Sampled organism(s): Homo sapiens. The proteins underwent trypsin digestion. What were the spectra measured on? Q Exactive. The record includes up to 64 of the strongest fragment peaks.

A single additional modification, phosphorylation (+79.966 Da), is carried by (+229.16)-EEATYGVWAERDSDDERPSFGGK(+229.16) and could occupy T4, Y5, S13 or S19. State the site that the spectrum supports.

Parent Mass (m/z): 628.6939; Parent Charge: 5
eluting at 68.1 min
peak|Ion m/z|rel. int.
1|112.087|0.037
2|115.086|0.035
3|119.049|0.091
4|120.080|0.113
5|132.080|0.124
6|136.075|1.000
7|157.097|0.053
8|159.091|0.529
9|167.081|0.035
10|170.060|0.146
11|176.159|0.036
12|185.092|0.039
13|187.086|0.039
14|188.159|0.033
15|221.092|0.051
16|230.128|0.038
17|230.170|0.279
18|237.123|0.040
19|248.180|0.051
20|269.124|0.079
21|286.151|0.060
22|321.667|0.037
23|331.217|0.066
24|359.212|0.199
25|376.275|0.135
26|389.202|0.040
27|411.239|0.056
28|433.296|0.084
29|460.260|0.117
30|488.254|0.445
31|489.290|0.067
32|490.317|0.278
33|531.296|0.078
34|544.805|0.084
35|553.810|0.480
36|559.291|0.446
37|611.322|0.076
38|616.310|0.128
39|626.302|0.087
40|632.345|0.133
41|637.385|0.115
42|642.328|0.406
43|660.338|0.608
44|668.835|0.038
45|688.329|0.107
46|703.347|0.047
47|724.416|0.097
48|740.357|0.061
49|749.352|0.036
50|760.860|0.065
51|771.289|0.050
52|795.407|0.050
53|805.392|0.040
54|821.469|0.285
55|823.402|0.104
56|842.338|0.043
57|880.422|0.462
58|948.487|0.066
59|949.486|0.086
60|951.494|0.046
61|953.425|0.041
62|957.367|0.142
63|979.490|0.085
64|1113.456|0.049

(+229.16)-EEATYGVWAERDS(+79.97)DDERPSFGGK(+229.16), modified at S13. The site that agrees with y8++ at 553.810, y5 at 724.416 and y6 at 821.469 is S13 and not S19. Checked against b5 at 823.402, b6 at 880.422 and b7 at 979.490: S13 fits, no fit for Y5. Take b5 at 823.402, b6 at 880.422 and b7 at 979.490: this evidence fits S13 and not T4.

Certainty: confident, 99%
Assigned peaks: 112.087 (Imm-R-NH3); 120.080 (Imm-F); 136.075 (Imm-Y); 157.097 (internal GV); 159.091 (Imm-W); 167.081 (internal PS-H2O); 185.092 (internal PS); 221.092 (internal YG); 230.170 (whole tag); 286.151 (internal ER); 331.217 (a1); 359.212 (b1); 376.275 (y1); 411.239 (y6++); 433.296 (y2); 460.260 (a2); 488.254 (b2); 489.290 (y7++); 490.317 (y3); 531.296 (a3); 544.805 (y8-H2O++); 553.810 (y8++); 559.291 (b3); 611.322 (y9++); 632.345 (a4); 637.385 (y4); 642.328 (b4-H2O); 660.338 (b4); 668.835 (y10++); 703.347 (y11-H3PO4++); 724.416 (y5); 760.860 (y12-H3PO4++); 795.407 (a5); 805.392 (b5-H2O); 821.469 (y6); 823.402 (b5); 880.422 (b6); 951.494 (a7); 979.490 (b7)